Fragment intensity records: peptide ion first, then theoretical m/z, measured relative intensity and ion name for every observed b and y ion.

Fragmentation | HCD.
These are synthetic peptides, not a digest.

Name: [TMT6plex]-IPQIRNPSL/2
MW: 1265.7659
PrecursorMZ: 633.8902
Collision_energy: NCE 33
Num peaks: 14
219.1339 1 y2
316.1867 10 y3
343.2543 100 b1
419.2790 14 b5++
430.2296 2 y4
462.7667 3 y8++
476.3005 18 b6++
524.8269 1 b7++
568.3656 9 b3
586.3307 2 y5
681.4497 3 b4
699.4148 2 y6
827.4734 1 y7
924.5261 59 y8

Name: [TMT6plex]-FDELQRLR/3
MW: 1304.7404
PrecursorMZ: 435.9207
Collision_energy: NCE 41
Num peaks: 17
175.1190 51 y1
286.6850 2 y4++
288.2030 19 y2
343.2270 17 y5++
377.2386 20 b1
407.7483 20 y6++
444.3041 1 y3
465.2618 4 y7++
492.2656 100 b2
509.7796 3 b6++
572.3627 2 y4
621.3082 44 b3
685.4468 2 y5
734.3922 5 b4
814.4894 1 y6
862.4508 3 b5
929.5163 1 y7

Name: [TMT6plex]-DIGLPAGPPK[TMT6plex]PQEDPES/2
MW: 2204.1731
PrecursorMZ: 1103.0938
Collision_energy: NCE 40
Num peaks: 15
332.1452 10 y3
345.1971 93 b1
447.1722 1 y4
458.2812 28 b2
515.3027 100 b3
628.3867 45 b4
702.9344 4 b10++
725.4395 4 b5
796.4766 6 b6
801.3261 3 y7
853.4981 8 b7
937.5248 3 b14++
1255.6367 1 y9
1352.6896 2 y10
1409.7109 1 y11

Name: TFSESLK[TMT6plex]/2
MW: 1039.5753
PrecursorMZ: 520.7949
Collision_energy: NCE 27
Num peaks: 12
249.1234 50 b2
336.1554 13 b3
376.2757 71 y1
396.7369 7 y5++
465.1980 4 b4
470.2711 4 y6++
489.3598 33 y2
552.2300 2 b5
576.3918 67 y3
665.3141 2 b6
705.4344 22 y4
792.4664 100 y5

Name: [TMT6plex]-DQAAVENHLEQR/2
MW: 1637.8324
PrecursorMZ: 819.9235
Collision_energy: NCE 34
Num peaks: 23
175.1190 63 y1
303.1775 96 y2
345.1971 100 b1
432.2201 16 y3
473.2557 34 b2
544.2928 41 b3
545.3042 14 y4
547.7750 46 b8++
548.2807 17 y9++
615.3300 58 b4
668.8384 49 b10++
714.3984 47 b5
732.8677 30 b11++
796.4060 57 y6
843.4410 48 b6
925.4486 33 y7
957.4839 40 b7
1024.5171 15 y8
1094.5428 28 b8
1095.5542 42 y9
1166.5913 17 y10
1294.6498 46 y11
1336.6694 13 b10

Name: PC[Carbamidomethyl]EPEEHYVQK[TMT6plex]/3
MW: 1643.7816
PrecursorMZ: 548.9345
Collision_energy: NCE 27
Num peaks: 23
252.6708 3 y2++
258.0907 40 b2
302.2050 3 y3++
376.2757 23 y1
383.7367 4 y4++
387.1333 34 b3
440.1687 73 b7++
452.2661 16 y5++
504.3343 65 y2
516.7874 18 y6++
521.7004 58 b8++
571.2346 24 b9++
581.3087 3 y7++
603.4027 57 y3
613.2286 7 b5
629.8351 100 y8++
635.2639 5 b10++
694.3564 34 y9++
742.2712 12 b6
766.4661 20 y4
774.3717 50 y10++
879.3301 9 b7
903.5250 2 y5

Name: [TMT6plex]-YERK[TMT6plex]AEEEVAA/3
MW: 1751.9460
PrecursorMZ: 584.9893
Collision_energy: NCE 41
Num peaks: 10
161.0921 31 y2
339.6923 5 b3++
393.2336 8 b1
518.3212 4 b4++
618.3611 15 b6++
678.3773 7 b3
682.8824 46 b7++
747.4036 100 b8++
796.9379 14 b9++
832.4564 3 b10++

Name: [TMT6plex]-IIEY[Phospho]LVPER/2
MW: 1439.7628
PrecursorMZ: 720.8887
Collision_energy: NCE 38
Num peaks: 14
175.1190 27 y1
304.1616 2 y2
343.2543 100 b1
401.2143 33 y3
456.3383 83 b2
500.2827 3 y4
585.3809 9 b3
828.4106 14 b4
856.3964 5 y6
941.4946 15 b5
985.4390 2 y7
1040.5631 11 b6
1098.5231 12 y8
1266.6584 3 b8

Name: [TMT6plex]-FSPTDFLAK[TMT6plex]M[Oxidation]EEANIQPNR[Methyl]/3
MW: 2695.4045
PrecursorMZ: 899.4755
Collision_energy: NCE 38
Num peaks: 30
189.1346 62 y1
303.1775 3 y2
377.2386 100 b1
400.2303 51 y3
464.2707 91 b2
528.2889 23 y4
561.3234 1 b3
641.3729 10 y5
662.3711 7 b4
733.4264 45 b9++
755.4158 16 y6
777.3980 95 b5
794.9194 3 y11++
806.9441 3 b10++
826.4530 33 y7
830.4379 3 y12++
871.4654 5 b11++
886.9800 2 y13++
924.4664 24 b6
935.9867 3 b12++
955.4955 20 y8
960.5142 7 y14++
971.5052 4 b13++
1028.5267 9 b14++
1037.5505 16 b7
1084.5382 14 y9
1085.0687 25 b15++
1108.5876 21 b8
1149.0980 4 b16++
1160.5939 8 y18++

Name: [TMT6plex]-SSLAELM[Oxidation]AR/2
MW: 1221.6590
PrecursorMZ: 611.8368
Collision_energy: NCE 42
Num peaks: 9
175.1190 55 y1
246.1561 21 y2
317.2022 16 b1
404.2343 23 b2
506.2755 2 y4
517.3184 36 b3
588.3555 53 b4
717.3980 100 b5
830.4821 24 b6

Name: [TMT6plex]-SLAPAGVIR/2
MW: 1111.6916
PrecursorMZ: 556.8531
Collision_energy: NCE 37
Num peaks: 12
175.1190 86 y1
317.2022 42 b1
430.2863 37 b2
444.2929 14 y4
501.3234 99 b3
612.3828 48 y6
669.4133 22 b5
683.4199 41 y7
726.4348 100 b6
796.5040 26 y8
825.5032 64 b7
938.5872 24 b8

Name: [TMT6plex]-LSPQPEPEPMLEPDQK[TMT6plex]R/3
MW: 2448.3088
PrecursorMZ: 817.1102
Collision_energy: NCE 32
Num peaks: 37
175.1190 20 y1
266.6920 2 y2++
330.7213 32 y3++
343.2543 57 b1
388.2348 1 y4++
430.2863 86 b2
436.7612 34 y5++
501.2825 5 y6++
527.3391 4 b3
532.3768 3 y2
557.8245 4 y7++
623.3448 4 y8++
655.3976 100 b4
660.4354 41 y3
671.8712 52 y9++
736.3925 3 y10++
752.4504 3 b5
775.4623 3 y4
784.9188 30 y11++
849.4401 2 y12++
872.5151 51 y5
881.4930 36 b6
897.9665 11 y13++
978.5458 1 b7
1001.5577 12 y6
1010.5222 4 y15++
1054.0382 3 y16++
1107.5884 16 b8
1114.6418 11 y7
1138.1058 2 b16++
1245.6823 6 y8
1335.6816 2 b10
1342.7350 40 y9
1471.7776 4 y10
1568.8304 22 y11
1697.8730 2 y12
1794.9258 9 y13

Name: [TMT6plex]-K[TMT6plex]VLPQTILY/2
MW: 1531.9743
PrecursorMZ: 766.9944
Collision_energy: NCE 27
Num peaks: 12
295.1652 5 y2
512.8496 9 b5++
563.3734 46 b6++
587.4281 1 b1
619.9155 95 b7++
676.4575 100 b8++
686.4965 3 b2
734.4083 6 y6
799.5806 17 b3
1024.6919 4 b5
1125.7396 5 b6
1238.8236 5 b7